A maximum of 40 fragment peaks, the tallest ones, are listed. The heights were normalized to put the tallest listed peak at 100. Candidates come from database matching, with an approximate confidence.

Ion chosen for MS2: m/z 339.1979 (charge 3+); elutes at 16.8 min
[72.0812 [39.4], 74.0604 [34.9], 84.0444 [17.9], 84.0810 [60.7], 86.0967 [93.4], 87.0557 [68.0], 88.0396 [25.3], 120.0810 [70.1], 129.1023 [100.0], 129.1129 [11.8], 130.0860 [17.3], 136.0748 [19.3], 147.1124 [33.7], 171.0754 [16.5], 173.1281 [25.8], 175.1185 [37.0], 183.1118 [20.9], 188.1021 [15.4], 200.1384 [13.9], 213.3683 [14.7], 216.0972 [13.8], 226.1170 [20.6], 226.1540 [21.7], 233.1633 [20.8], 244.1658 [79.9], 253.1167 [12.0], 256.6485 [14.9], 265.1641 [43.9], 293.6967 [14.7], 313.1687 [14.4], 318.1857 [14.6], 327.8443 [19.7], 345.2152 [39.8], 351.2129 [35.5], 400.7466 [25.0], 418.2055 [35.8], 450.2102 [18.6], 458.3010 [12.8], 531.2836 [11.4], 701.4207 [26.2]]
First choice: NTVDKITPK
ID confidence: 99%
PTMs: none; Monoisotopic mass: 1014.5710 Da; Intensity explained: 61%; Cleavages seen: 7 of 8; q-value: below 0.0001; Protein: OST-HTH/LOTUS domain-containing protein (SAMN05192540_2094, A0A1H4NXS3); Residues: 160-168; Order taken from the database: N1-T2
Labelled peaks: imm(V) (72.0812), y1²⁺ (74.0604), imm(K-NH3) (84.0810), imm(L/I) (86.0967), a1 (87.0557), imm(D) (88.0396), y1-H2O (129.1023), y1-NH3 (130.0860), y1 (147.1124), a2 (188.1021), b2 (216.0972), y2-H2O (226.1540), y2 (244.1658), y5²⁺ (293.6967), y3 (345.2152), y6²⁺ (351.2129), y7²⁺ (400.7466), y4 (458.3010), y6 (701.4207)

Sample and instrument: The sample was prepared from Maribacter sp. MAR_2009_72. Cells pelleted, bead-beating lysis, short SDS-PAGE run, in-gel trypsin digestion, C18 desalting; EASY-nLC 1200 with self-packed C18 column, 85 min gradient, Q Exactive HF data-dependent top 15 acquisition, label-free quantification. Sample conditions: strain: MAR_2009_72 (DSM 29384); material: cells; medium: HaHa_100V with 0.3 g/L casamino acids; treatment: galactose; dose: 2 g/L; time: harvest at OD600 0.25. Proteins were subjected to digestion with trypsin. Fragmentation was carried out by HCD, with Q Exactive HF as the instrument.